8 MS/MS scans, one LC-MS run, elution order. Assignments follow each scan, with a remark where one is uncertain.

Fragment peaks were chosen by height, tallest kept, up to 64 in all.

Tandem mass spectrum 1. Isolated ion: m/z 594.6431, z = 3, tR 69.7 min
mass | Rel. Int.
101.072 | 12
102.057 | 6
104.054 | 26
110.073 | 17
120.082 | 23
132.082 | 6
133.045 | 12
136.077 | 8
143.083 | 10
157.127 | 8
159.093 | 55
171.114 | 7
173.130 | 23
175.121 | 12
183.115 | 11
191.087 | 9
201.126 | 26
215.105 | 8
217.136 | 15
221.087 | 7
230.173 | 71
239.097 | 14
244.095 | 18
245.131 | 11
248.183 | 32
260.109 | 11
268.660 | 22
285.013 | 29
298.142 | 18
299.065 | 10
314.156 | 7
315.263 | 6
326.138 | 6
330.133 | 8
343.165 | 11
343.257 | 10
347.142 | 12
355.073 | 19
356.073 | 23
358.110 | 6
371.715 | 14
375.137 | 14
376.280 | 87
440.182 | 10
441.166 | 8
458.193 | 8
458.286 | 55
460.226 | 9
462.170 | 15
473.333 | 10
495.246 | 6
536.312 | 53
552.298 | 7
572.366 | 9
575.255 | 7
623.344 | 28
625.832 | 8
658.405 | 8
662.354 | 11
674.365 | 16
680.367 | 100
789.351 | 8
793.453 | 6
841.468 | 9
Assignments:
m/z 101.072: Imm-Q
m/z 104.054: Imm-M
m/z 133.045: Imm-C(cam)
m/z 173.130: a2
m/z 183.115: b2-H2O
m/z 201.126: b2
m/z 230.173: cleaved tag
m/z 268.660: y2 2+
m/z 314.156: b3-H2O
m/z 330.133: int. DVD
m/z 343.165: int. QDV
m/z 347.142: int. SMQ
m/z 375.137: int. MQD
m/z 376.280: y1
m/z 458.193: int. QDVD
m/z 460.226: b4
m/z 462.170: int. SMQD
m/z 536.312: y2
m/z 575.255: b5
m/z 623.344: y3
m/z 662.354: y4-H2O
m/z 680.367: y4
m/z 789.351: b7
m/z 793.453: y5
Top candidate: ISMQDVDLSLGSC(+57.02)K(+229.16)
Certainty: near certain, 99%
Neutral mass: 1780.907 Da
Order not shown by the fragments: I1-S2, M3-Q4, V6-D7, L8-S9

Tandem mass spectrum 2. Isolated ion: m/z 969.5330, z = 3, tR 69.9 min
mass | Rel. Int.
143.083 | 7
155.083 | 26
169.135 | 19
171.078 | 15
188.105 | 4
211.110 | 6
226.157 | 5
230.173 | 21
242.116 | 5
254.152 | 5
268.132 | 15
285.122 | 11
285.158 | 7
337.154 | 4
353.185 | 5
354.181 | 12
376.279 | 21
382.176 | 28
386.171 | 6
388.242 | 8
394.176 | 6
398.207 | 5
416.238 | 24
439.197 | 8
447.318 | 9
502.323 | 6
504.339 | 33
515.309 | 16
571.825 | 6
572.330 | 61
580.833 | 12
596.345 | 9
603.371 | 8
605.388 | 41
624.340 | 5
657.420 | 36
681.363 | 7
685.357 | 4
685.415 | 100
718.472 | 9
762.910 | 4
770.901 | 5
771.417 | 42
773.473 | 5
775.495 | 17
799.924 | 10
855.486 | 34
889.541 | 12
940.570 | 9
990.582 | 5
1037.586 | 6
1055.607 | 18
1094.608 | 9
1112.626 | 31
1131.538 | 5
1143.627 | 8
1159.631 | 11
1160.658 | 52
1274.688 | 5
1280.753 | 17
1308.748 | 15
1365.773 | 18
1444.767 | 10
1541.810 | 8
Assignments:
m/z 143.083: int. P(+15.99)G-CO
m/z 155.083: int. GP
m/z 171.078: int. P(+15.99)G
m/z 211.110: int. PP(+15.99)
m/z 230.173: cleaved tag
m/z 242.116: int. SGP
m/z 254.152: int. GPV
m/z 268.132: int. GPP(+15.99)
m/z 285.122: int. P(+15.99)GN
m/z 285.158: int. NGL
m/z 376.279: y1
m/z 382.176: int. PP(+15.99)GN
m/z 386.171: int. NP(+15.99)GT
m/z 388.242: a2
m/z 416.238: b2
m/z 447.318: y2
m/z 504.339: y3
m/z 515.309: b3
m/z 571.825: y10-H2O 2+
m/z 572.330: b4
m/z 580.833: y10 2+
m/z 605.388: y4
m/z 657.420: a5
m/z 685.415: b5
m/z 718.472: y5
m/z 762.910: y14-NH3 2+
m/z 771.417: y14 2+
m/z 775.495: y6
m/z 799.924: y15 2+
m/z 855.486: b7
m/z 889.541: y7
m/z 990.582: y8
m/z 1037.586: b9-H2O
m/z 1055.607: b9
m/z 1094.608: b10-H2O
m/z 1112.626: b10
m/z 1143.627: y10-NH3
m/z 1159.631: y23-NH3 2+
m/z 1160.658: y10
m/z 1280.753: a12
m/z 1308.748: b12
m/z 1365.773: b13
m/z 1444.767: y13
Top candidate: (+229.16)-GEVGLP(+15.99)GLSGPVGPP(+15.99)GNP(+15.99)GTNGLTGAK(+229.16)
Certainty: likely, 70%
Neutral mass: 2905.577 Da

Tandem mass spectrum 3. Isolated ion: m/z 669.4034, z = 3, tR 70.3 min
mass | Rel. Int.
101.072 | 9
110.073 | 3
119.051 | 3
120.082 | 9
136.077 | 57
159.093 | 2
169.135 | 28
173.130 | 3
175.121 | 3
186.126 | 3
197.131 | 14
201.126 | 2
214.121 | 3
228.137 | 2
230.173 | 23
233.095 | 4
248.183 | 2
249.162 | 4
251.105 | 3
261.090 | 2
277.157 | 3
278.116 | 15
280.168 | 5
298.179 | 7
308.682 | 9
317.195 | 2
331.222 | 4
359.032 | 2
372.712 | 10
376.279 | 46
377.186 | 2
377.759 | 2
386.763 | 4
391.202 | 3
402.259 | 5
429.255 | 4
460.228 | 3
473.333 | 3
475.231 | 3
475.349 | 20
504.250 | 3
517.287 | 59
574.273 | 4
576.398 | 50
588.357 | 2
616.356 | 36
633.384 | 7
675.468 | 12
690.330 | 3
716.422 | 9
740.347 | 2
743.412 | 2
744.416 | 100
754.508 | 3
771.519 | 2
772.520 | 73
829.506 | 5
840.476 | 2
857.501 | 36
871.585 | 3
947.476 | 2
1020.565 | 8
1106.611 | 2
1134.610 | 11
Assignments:
m/z 101.072: Imm-Q
m/z 136.077: Imm-Y
m/z 169.135: int. VP-CO
m/z 173.130: int. VT-CO
m/z 186.126: int. NV-CO
m/z 197.131: int. VP
m/z 201.126: int. VT
m/z 214.121: int. NV
m/z 228.137: int. VQ
m/z 230.173: cleaved tag
m/z 249.162: int. IY-CO
m/z 277.157: int. IY
m/z 278.116: int. YN
m/z 280.168: int. PVT-H2O
m/z 298.179: int. PVT
m/z 331.222: b1
m/z 376.279: y1
m/z 377.186: int. YNV
m/z 377.759: y5-H2O 2+
m/z 386.763: y5 2+
m/z 391.202: int. IYN
m/z 402.259: b2
m/z 475.349: y2
m/z 517.287: b3
m/z 576.398: y3
m/z 588.357: a4
m/z 616.356: b4
m/z 675.468: y4
m/z 716.422: a5
m/z 744.416: b5
m/z 754.508: y5-H2O
m/z 772.520: y5
m/z 829.506: a6
m/z 840.476: b6-NH3
m/z 857.501: b6
m/z 871.585: y6
m/z 1020.565: b7
m/z 1106.611: a8
m/z 1134.610: b8
Top candidate: (+229.16)-TADVQIYNVPVTVK(+229.16) via the M+1 peak
Certainty: near certain, 99%
Neutral mass: 2005.188 Da (M+1 peak)
Order not shown by the fragments: none

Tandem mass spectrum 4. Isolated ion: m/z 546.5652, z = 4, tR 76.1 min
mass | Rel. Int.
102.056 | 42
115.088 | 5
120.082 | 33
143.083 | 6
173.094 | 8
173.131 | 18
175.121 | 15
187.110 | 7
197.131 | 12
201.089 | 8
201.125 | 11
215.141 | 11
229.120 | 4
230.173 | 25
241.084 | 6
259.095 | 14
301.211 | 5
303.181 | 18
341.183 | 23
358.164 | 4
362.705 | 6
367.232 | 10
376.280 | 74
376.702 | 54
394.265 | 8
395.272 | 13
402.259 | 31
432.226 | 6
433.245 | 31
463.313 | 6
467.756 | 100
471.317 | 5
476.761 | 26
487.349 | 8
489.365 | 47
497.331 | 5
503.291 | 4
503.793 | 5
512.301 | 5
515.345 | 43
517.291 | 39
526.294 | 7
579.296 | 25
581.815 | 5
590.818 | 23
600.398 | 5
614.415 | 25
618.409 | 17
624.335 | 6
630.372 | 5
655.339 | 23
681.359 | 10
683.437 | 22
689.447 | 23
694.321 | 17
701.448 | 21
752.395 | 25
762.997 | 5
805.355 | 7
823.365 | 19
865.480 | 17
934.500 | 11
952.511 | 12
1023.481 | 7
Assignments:
m/z 102.056: Imm-E
m/z 115.088: int. AA-CO
m/z 143.083: int. AA
m/z 173.094: int. AE-CO
m/z 173.131: int. LS-CO
m/z 187.110: int. SV
m/z 201.089: int. AE
m/z 201.125: int. LS
m/z 229.120: int. VE
m/z 230.173: cleaved tag
m/z 241.084: int. EE-H2O
m/z 259.095: int. EE
m/z 341.183: b4 2+
m/z 358.164: int. VEE
m/z 367.232: b1
m/z 376.280: y1
m/z 376.702: b5 2+
m/z 433.245: b6 2+
m/z 467.756: b7-H2O 2+
m/z 476.761: b7 2+
m/z 489.365: y2
m/z 517.291: b8-H2O 2+
m/z 526.294: b8 2+
m/z 581.815: b9-H2O 2+
m/z 590.818: b9 2+
m/z 600.398: y3-H2O
m/z 618.409: y3
m/z 624.335: b3
m/z 655.339: b10 2+
m/z 681.359: b4
m/z 689.447: y4
m/z 752.395: b5
m/z 865.480: b6
m/z 934.500: b7-H2O
m/z 952.511: b7
Top candidate: (+229.16)-HQEGALSVEELAAELK(+229.16) via the M+1 peak
Certainty: near certain, 99%
Neutral mass: 2182.232 Da (M+1 peak)
Order not shown by the fragments: Q2-E3, L11-A12

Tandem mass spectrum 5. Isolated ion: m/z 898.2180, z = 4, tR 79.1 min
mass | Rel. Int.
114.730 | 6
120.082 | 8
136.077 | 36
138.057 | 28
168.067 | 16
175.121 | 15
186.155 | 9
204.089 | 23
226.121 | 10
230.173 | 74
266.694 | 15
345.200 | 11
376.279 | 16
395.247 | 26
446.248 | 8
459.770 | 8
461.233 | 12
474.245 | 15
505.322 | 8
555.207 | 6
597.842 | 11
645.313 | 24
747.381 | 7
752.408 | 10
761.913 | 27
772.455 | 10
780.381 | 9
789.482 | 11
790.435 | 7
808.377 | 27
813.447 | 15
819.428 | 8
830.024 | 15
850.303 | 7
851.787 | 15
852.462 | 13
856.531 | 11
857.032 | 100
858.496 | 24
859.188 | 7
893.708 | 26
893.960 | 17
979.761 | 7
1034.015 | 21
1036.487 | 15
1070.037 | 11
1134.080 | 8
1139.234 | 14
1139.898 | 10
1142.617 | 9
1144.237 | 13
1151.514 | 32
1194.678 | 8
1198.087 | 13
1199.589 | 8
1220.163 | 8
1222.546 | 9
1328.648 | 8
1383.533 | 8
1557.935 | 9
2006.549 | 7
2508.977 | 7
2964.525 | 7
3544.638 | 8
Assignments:
m/z 136.077: Imm-Y
m/z 175.121: y1
m/z 230.173: cleaved tag
m/z 266.694: y2 2+
m/z 345.200: b1
m/z 395.247: y5 2+
m/z 446.248: a2
m/z 459.770: y6 2+
m/z 474.245: b2
m/z 597.842: y8 2+
m/z 645.313: b4
m/z 761.913: y11 2+
m/z 772.455: y5-NH3
m/z 780.381: a5
m/z 789.482: y5
m/z 808.377: b5
m/z 813.447: y17 3+
m/z 819.428: y12 2+
m/z 851.787: y18 3+
m/z 893.708: parent-NH3 4+
m/z 893.960: parent-NH3 4+ M+1
m/z 1034.015: b14 2+
m/z 1036.487: b7
m/z 1151.514: b8
m/z 1194.678: y8
m/z 1198.087: b17 2+
m/z 1222.546: b9
Top candidate: (+229.16)-DEGNYLDDALMK(+229.16)QDAQELYEAGEK(+229.16)R via the M+1 peak
Certainty: near certain, 99%
Neutral mass: 3588.843 Da (M+1 peak)
Order not shown by the fragments: G3-N4, L6-D7, L10-Q13, A15-E17, L18-Y19, A21-E23

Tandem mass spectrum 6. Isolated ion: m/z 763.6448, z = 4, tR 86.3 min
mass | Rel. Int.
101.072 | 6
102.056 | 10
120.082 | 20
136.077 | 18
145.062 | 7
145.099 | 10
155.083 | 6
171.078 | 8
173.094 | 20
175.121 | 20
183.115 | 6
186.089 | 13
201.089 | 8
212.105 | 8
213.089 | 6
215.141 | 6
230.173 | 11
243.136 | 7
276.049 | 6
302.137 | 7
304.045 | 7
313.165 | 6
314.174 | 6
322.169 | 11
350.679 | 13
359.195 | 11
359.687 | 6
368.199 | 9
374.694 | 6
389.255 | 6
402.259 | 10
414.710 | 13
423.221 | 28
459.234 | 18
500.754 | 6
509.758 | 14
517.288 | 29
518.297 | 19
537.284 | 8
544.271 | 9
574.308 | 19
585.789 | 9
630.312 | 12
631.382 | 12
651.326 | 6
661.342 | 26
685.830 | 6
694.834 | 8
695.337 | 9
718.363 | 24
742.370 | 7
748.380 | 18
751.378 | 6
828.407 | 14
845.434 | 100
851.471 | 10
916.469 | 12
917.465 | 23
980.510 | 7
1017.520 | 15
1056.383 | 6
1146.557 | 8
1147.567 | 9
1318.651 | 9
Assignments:
m/z 101.072: Imm-Q
m/z 102.056: Imm-E
m/z 120.082: Imm-F
m/z 145.062: int. GS
m/z 145.099: int. AT-CO
m/z 155.083: int. AT-H2O
m/z 173.094: int. AT
m/z 175.121: y1
m/z 186.089: int. GQ
m/z 201.089: int. AE
m/z 212.105: int. PN
m/z 215.141: int. EL-CO
m/z 230.173: cleaved tag
m/z 243.136: int. EL
m/z 302.137: int. TAE
m/z 314.174: int. AEL
m/z 374.694: y6 2+
m/z 402.259: b2
m/z 414.710: y7-NH3 2+
m/z 423.221: y7 2+
m/z 500.754: y9-NH3 2+
m/z 517.288: b3
m/z 537.284: y4
m/z 574.308: b4
m/z 651.326: y5
m/z 661.342: b5
m/z 718.363: b6
m/z 748.380: y6
m/z 828.407: b7-H2O
m/z 845.434: y7
m/z 916.469: y8
m/z 917.465: b8
m/z 1017.520: y9
m/z 1146.557: y10
m/z 1147.567: y10 M+1
m/z 1318.651: y12
Top candidate: (+229.16)-ATN(+0.98)GSGQATSTAELLVTAETAPPNFSQR via the M+2 peak
Certainty: very likely, 90%
Neutral mass: 3050.550 Da (M+2 peak)
Order not shown by the fragments: A1-T2, Q7-A8, T9-V16, T17-A18, F25-Q27

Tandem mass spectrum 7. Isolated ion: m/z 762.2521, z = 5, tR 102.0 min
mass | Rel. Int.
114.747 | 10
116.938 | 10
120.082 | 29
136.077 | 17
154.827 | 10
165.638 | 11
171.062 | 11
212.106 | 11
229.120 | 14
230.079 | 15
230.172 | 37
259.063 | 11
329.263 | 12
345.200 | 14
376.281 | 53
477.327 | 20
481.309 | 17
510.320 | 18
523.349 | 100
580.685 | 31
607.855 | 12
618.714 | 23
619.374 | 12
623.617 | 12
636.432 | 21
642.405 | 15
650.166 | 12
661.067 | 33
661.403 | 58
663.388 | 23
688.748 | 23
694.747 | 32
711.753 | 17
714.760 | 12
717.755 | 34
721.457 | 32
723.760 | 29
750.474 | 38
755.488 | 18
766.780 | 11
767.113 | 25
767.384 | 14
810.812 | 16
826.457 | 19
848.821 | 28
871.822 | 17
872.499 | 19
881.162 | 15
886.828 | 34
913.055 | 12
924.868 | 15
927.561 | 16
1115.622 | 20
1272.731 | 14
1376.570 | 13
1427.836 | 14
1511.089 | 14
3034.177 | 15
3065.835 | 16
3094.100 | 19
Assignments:
m/z 120.082: Imm-F
m/z 212.106: int. PN
m/z 229.120: int. LD
m/z 230.079: int. DN
m/z 230.172: cleaved tag
m/z 345.200: b1
m/z 376.281: y1
m/z 481.309: b7 3+
m/z 510.320: b8 3+
m/z 523.349: y2
m/z 580.685: b10 3+
m/z 636.432: y3
m/z 661.067: b12 3+
m/z 661.403: b12 3+ M+1
m/z 694.747: b13 3+
m/z 721.457: b7 2+
m/z 723.760: b14 3+
m/z 750.474: y4
m/z 848.821: b17 3+
m/z 886.828: b18 3+
m/z 1272.731: b17 2+
Top candidate: (+229.16)-DGK(+229.16)PLK(+229.16)DSPNIQTSFLDNIATLNIFK(+229.16) via the M+1 peak
Certainty: very likely, 95%
Neutral mass: 3806.224 Da (M+1 peak)
Order not shown by the fragments: G2-D7, P9-N10, I11-Q12, F15-D17, I19-L22

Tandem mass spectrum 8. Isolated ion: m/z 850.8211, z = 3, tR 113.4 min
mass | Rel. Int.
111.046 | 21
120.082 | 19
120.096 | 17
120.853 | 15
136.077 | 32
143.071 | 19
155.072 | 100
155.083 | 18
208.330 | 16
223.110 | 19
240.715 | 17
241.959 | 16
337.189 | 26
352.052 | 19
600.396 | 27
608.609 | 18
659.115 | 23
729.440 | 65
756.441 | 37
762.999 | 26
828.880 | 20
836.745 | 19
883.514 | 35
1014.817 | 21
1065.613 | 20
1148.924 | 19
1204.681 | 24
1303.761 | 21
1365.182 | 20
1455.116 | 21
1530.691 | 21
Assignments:
m/z 120.082: Imm-F
m/z 136.077: Imm-Y
m/z 600.396: b4
m/z 729.440: b5
m/z 756.441: y7
m/z 883.514: b7
m/z 1065.613: b9-H2O
m/z 1204.681: y11
Top candidate: (+229.16)-VTGLEPGISYVFSLTPIQSGVR via the M+1 peak
Certainty: very likely, 90%
Neutral mass: 2549.441 Da (M+1 peak)
Order not shown by the fragments: V1-L4, P6-G7, I8-V11, F12-T15, P16-R22

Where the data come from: Topical application of a cactus (Notocactus ottonis) cell extract, minoxidil (positive control) or vehicle was tested for hair growth in mice. Back skin was sampled at 1, 2 and 3 weeks for TMT-based proteomics. Sample conditions: organism: Mus musculus; material: skin; treatment: vehicle (propylene glycol, ethanol, water); time: 1 week; fraction: 4. The proteins underwent trypsin digestion. Acquisition: HCD on Q Exactive.